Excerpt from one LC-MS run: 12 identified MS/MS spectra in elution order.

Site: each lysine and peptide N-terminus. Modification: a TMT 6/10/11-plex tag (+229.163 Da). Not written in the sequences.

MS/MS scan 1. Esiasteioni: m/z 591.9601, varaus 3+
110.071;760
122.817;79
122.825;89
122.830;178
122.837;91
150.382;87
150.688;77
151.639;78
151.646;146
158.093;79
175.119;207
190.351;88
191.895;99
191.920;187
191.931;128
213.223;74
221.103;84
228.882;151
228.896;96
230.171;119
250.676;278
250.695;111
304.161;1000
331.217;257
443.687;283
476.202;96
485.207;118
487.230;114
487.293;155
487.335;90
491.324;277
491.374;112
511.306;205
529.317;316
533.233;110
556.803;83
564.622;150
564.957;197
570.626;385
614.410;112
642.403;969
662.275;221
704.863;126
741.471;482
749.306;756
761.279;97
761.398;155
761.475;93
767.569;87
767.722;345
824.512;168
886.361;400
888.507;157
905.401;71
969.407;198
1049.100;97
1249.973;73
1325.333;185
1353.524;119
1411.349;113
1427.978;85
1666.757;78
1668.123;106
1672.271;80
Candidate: TPTLVM[+15.9949]HSENDER (confidence 99%)
Precursor mass error: +1.1 ppm
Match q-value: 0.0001
Stretches of unproven order: P2-T3, N10-D11
Annotation: y1 (175.119); y2 (304.161); y4 (533.233); y5 (662.275); y6 (749.306); y7 (886.361); y7^2 (443.687); b1 (331.217); b3 (529.317); b4 (642.403); b5 (741.471); b6 (888.507); b8^2 (556.803); y1-NH3 (158.093); y8-CH4SO (969.407); b3-H2O (511.306); b6-CH4SO (824.512); a4 (614.410); precursor-CH4SO^3 (570.626); H immonium (110.071); tag ion (230.171)

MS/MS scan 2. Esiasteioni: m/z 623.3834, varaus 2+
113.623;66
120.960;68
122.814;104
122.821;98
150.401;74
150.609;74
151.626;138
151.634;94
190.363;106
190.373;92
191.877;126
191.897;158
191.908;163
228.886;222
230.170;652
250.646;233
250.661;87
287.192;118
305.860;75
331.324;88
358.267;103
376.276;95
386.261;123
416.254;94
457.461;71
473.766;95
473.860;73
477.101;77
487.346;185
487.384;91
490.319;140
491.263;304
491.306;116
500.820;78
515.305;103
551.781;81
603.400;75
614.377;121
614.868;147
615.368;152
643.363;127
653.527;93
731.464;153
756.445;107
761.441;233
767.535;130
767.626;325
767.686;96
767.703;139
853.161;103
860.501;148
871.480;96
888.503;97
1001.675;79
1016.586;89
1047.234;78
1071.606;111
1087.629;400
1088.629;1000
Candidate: GVEQLNK (confidence 99%)
Precursor mass error: +2.3 ppm
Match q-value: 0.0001
Stretches of unproven order: none
Annotation: y1 (376.276); y2 (490.319); y3 (603.400); y4 (731.464); y5 (860.501); b1 (287.192); b2 (386.261); b3 (515.305); b4 (643.363); b5 (756.445); a2 (358.267); a4 (615.368); precursor-H2O^2 (614.377); precursor-NH3^2 (614.868); tag ion (230.170)

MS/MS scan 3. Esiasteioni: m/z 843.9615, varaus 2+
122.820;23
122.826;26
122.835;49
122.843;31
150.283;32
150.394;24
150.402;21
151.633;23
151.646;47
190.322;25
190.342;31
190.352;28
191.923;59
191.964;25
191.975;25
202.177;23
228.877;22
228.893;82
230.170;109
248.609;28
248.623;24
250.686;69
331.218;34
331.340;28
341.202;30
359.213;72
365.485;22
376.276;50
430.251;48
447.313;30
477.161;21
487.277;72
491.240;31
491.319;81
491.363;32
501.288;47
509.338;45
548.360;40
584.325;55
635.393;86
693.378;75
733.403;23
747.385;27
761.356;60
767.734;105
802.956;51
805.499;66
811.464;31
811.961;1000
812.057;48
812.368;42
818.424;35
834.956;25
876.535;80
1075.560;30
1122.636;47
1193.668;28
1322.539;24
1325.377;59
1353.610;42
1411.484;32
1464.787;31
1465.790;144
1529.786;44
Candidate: EAAM[+15.9949]YAGLSTAK (confidence 99%)
Precursor mass error: +1.2 ppm
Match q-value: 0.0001
Stretches of unproven order: M4-Y5, G7-L8
Annotation: y1 (376.276); y2 (447.313); y3 (548.360); y4 (635.393); y6 (805.499); y7 (876.535); b1 (359.213); b2 (430.251); b3 (501.288); y9-CH4SO (1122.636); y10-CH4SO (1193.668); b4-CH4SO (584.325); b5-CH4SO (747.385); b6-CH4SO (818.424); b9-CH4SO (1075.560); a1 (331.218); precursor-CH4SO^2 (811.961); precursor-H2O^2 (834.956); tag ion (230.170)

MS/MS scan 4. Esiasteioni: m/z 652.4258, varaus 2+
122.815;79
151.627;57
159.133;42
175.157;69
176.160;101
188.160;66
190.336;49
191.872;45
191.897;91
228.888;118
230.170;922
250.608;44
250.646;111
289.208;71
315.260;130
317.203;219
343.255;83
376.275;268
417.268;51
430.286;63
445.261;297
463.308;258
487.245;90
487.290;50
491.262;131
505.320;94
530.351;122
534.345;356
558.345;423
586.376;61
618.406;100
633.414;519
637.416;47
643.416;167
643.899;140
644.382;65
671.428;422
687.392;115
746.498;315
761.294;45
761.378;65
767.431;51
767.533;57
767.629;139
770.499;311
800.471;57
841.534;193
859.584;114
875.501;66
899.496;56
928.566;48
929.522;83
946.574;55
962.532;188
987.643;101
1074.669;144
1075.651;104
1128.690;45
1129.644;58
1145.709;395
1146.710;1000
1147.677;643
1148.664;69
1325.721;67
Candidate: SQLIVASK (confidence 99%)
Precursor mass error: +7.2 ppm
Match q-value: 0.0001
Stretches of unproven order: none
Annotation: y1 (376.275); y2 (463.308); y3 (534.345); y4 (633.414); y5 (746.498); y6 (859.584); y7 (987.643); b1 (317.203); b2 (445.261); b3 (558.345); b4 (671.428); b5 (770.499); b6 (841.534); b7 (928.566); a1 (289.208); a2 (417.268); a3 (530.351); precursor-H2O^2 (643.416); tag ion (230.170)
Looks chimeric with: LSQELEK/2 at m/z 652.89, with b2 (430.286); y2 (505.320); y3 (618.406); b4 (687.392); b5 (800.471); y5 (875.501); y6 (962.532)

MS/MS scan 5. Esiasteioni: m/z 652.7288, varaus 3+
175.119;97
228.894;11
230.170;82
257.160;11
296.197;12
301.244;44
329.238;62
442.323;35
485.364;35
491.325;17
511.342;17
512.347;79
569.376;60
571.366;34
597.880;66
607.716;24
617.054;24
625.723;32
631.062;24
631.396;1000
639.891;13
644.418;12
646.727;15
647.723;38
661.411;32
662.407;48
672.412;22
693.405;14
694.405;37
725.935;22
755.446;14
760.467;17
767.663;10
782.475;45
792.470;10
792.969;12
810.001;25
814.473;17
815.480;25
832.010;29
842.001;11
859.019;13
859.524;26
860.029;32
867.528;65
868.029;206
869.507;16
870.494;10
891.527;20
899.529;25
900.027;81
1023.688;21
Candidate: VLETM[+15.9949]NPKPVVVR (confidence 99%)
Precursor mass error: +0.1 ppm
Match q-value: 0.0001
Stretches of unproven order: M5-N6, P7-K8, P9-V10
Annotation: y1 (175.119); y5 (569.376); y7 (1023.688); y7^2 (512.347); y10^2 (693.405); y12^2 (814.473); b1 (329.238); b2 (442.323); b3 (571.366); b4 (672.412); b8^2 (694.405); b10^2 (792.470); b11^2 (842.001); b12^2 (891.527); y2-NH3 (257.160); y10-CH4SO^2 (661.411); y12-CH4SO^2 (782.475); b5-CH4SO (755.446); a1 (301.244); a4 (644.418); precursor-CH4SO^3 (631.396); precursor-H2O^3 (646.727); internal-PVV (296.197); tag ion (230.170); b10^2 M+1 (792.969)

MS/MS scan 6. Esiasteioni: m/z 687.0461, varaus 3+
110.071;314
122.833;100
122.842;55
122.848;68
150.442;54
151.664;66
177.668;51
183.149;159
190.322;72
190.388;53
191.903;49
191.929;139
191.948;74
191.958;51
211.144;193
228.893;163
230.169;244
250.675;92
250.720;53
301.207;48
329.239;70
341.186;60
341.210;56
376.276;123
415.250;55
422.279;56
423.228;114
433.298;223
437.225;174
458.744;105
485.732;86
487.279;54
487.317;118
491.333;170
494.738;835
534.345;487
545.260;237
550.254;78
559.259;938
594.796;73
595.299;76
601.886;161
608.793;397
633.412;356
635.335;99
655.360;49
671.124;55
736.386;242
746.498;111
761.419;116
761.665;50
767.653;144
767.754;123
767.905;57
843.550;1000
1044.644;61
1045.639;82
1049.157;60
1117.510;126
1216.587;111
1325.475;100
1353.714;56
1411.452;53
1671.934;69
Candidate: ANYGTHDEVPLVTGK (confidence 99%)
Precursor mass error: +0.6 ppm
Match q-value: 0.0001
Stretches of unproven order: Y3-G4
Annotation: y1 (376.276); y2 (433.298); y3 (534.345); y4 (633.412); y5 (746.498); y6 (843.550); y6^2 (422.279); b1 (301.207); b2 (415.250); b4 (635.335); b5 (736.386); b6^2 (437.225); b7^2 (494.738); b8 (1117.510); b8^2 (559.259); b9 (1216.587); b9^2 (608.793); b7-H2O^2 (485.732); b8-H2O^2 (550.254); internal-PL-CO (183.149); internal-PL (211.144); H immonium (110.071); tag ion (230.169)

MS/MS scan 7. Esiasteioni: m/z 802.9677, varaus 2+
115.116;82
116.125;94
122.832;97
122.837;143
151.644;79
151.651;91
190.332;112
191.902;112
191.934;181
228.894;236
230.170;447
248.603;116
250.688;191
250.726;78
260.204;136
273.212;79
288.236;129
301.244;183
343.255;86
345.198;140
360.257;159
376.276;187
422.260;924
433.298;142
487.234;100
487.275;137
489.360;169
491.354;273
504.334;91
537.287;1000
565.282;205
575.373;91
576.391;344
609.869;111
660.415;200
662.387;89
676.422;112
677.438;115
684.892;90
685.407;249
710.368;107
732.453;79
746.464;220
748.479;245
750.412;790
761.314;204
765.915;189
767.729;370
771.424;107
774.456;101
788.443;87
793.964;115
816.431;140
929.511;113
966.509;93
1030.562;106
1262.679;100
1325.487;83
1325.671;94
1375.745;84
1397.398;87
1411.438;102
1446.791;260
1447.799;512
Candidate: LSGEAEITAAGK (confidence 90%)
Precursor mass error: +1.3 ppm
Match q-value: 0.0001
Stretches of unproven order: S2-E6
Annotation: y1 (376.276); y2 (433.298); y3 (504.334); y4 (575.373); y5 (676.422); y11 (1262.679); b1 (343.255); b6 (816.431); b7 (929.511); b8 (1030.562); precursor-H2O^2 (793.964); tag ion (230.170)

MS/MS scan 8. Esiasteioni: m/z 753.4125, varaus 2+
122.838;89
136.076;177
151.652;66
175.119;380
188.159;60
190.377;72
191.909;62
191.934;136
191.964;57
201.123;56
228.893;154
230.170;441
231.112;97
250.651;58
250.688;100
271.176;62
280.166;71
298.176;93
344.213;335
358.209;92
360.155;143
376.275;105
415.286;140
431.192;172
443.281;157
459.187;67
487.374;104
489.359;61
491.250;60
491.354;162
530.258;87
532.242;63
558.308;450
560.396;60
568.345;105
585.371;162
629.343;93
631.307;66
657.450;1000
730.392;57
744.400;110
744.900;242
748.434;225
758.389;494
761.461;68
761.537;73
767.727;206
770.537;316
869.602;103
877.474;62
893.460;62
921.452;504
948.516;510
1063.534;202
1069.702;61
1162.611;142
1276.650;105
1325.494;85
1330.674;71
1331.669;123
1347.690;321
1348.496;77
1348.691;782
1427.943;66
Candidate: NVDAEYPLSIR (confidence 99%)
Precursor mass error: +1.1 ppm
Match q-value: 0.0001
Stretches of unproven order: P7-I10
Annotation: y1 (175.119); y5 (585.371); y6 (748.434); y7 (877.474); y8 (948.516); y9 (1063.534); y10 (1162.611); b1 (344.213); b2 (443.281); b3 (558.308); b4 (629.343); b5 (758.389); b6 (921.452); y2-NH3 (271.176); y3-NH3 (358.209); y5-NH3 (568.345); a2 (415.286); a5 (730.392); a6 (893.460); precursor-H2O^2 (744.400); precursor-NH3^2 (744.900); internal-LS (201.123); internal-PLS-H2O (280.166); internal-PLS (298.176); Y immonium (136.076); tag ion (230.170)

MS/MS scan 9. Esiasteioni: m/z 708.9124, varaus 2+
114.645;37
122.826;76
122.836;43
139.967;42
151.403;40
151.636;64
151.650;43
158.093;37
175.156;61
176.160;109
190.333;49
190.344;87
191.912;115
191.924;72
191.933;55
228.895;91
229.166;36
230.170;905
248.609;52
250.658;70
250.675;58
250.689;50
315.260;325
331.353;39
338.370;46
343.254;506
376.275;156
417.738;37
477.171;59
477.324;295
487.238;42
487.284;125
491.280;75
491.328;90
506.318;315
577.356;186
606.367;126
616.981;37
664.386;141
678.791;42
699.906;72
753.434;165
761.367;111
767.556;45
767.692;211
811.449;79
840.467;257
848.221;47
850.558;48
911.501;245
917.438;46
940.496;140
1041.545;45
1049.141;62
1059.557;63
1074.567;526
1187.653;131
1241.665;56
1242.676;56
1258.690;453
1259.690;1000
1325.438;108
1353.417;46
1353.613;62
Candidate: IYASFETK (confidence 99%)
Precursor mass error: +2.6 ppm
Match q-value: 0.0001
Stretches of unproven order: none
Annotation: y1 (376.275); y2 (477.324); y3 (606.367); y4 (753.434); y5 (840.467); y6 (911.501); y7 (1074.567); b1 (343.254); b2 (506.318); b3 (577.356); b4 (664.386); b5 (811.449); b6 (940.496); b7 (1041.545); a1 (315.260); precursor-H2O^2 (699.906); tag ion (230.170)

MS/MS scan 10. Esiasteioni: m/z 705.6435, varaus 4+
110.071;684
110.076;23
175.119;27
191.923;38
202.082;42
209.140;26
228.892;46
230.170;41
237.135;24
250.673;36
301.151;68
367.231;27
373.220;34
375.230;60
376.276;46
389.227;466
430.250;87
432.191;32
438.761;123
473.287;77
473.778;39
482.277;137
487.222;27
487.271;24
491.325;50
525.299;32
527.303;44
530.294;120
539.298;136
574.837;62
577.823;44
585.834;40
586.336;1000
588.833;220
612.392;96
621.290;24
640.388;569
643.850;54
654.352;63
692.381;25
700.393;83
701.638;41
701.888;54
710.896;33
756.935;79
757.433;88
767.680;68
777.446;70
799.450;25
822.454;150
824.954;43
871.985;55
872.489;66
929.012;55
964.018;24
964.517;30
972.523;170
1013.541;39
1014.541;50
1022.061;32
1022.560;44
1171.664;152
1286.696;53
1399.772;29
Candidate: EAPIHVSNVMLLDPETNKPTR (confidence 99%)
Precursor mass error: +1.1 ppm
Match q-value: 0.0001
Stretches of unproven order: E1-A2, P14-E15, T16-K18, P19-T20
Annotation: y1 (175.119); y3 (373.220); y6^2 (473.287); y8 (1171.664); y8^2 (586.336); y9 (1286.696); y9^2 (643.850); y10 (1399.772); y10^2 (700.393); y11^2 (756.935); y12^2 (822.454); y13^2 (871.985); y14^2 (929.012); y15^2 (972.523); y16^2 (1022.061); b2 (430.250); b3 (527.303); b4 (640.388); b5 (777.446); b5^2 (389.227); b6^2 (438.761); b7^2 (482.277); b8^2 (539.298); b9^2 (588.833); b10^2 (654.352); b11^2 (710.896); b13^2 (824.954); y8-NH3^2 (577.823); y15-NH3^2 (964.018); y16-NH3^2 (1013.541); b8-H2O^2 (530.294); b11-H2O^2 (701.888); a4 (612.392); internal-SN (202.082); internal-HV-CO (209.140); internal-HV (237.135); internal-VSN (301.151); internal-SNVM (432.191); internal-PETNK (799.450); H immonium (110.071); tag ion (230.170); y11^2 M+1 (757.433); y13^2 M+1 (872.489); y15-NH3^2 M+1 (964.517); y16^2 M+1 (1022.560)

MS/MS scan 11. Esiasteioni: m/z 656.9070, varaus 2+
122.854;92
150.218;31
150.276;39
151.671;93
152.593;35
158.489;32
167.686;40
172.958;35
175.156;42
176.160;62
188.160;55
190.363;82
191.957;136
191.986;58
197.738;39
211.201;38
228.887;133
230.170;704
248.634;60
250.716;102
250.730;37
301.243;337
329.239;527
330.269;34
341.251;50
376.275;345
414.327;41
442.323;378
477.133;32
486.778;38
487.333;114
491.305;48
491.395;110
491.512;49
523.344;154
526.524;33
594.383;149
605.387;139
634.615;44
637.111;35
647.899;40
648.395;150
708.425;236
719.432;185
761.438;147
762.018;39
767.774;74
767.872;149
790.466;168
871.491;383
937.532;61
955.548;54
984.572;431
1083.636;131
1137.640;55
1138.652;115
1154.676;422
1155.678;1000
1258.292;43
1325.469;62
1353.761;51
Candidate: VLYNAFK (confidence 99%)
Precursor mass error: +2.9 ppm
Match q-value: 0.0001
Stretches of unproven order: none
Annotation: y1 (376.275); y2 (523.344); y3 (594.383); y4 (708.425); y5 (871.491); y6 (984.572); b1 (329.239); b2 (442.323); b3 (605.387); b4 (719.432); b5 (790.466); b6 (937.532); a1 (301.243); a2 (414.327); precursor-H2O^2 (647.899); precursor-NH3^2 (648.395); tag ion (230.170)

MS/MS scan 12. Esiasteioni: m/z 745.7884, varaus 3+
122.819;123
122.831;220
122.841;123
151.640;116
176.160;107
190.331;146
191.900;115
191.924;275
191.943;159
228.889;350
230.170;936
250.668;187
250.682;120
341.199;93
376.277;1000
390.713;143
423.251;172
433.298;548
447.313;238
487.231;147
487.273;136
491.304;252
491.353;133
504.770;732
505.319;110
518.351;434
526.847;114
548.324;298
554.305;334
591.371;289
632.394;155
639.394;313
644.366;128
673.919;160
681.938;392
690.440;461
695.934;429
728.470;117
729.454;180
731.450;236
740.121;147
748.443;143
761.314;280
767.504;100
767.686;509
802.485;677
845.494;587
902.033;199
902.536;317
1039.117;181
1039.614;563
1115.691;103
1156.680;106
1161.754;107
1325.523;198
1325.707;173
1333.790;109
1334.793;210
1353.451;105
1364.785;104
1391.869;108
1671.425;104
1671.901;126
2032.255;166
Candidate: AIERPGLLPTLPTVDGK (confidence 90%)
Precursor mass error: +1.3 ppm
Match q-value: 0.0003
Stretches of unproven order: A1-L8, P9-T10, T13-V14
Annotation: y1 (376.277); y2 (433.298); y3 (548.324); y5 (748.443); y6 (845.494); y6^2 (423.251); y9 (1156.680); b10^2 (639.394); b11^2 (695.934); b15^2 (902.033); y15-H2O^2 (902.536); precursor-NH3^3 (740.121); tag ion (230.170)
Looks chimeric with: FTLVPVTEK/2 at m/z 746.46, with y2 (505.319); b3 (591.371); b4 (690.440); y5 (802.485); y8 (1115.691)

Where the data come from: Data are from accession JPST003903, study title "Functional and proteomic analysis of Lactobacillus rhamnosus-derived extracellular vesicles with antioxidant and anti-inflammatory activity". The sample was taken from Lacticaseibacillus rhamnosus. Vesicles lysed in 8 M urea, reduced with DTT, alkylated with iodoacetamide, trypsin digested, C18 desalted, TMT 6-plex labelled and pooled; nano-LC on PepMap C18 50 cm, 180 min gradient, Orbitrap Exploris 480. Sample conditions: strain: BS-Pro-8 (KCTC 15876BP); material: bacterial vesicles (extracellular vesicles and cell-derived vesicles, pooled); method: TMT 6-plex, nano-LC C18, Orbitrap Exploris 480; tmt channels: extracellular vesicles and cell-derived vesicles. The proteins were cleaved with trypsin. The fragmentation method was HCD.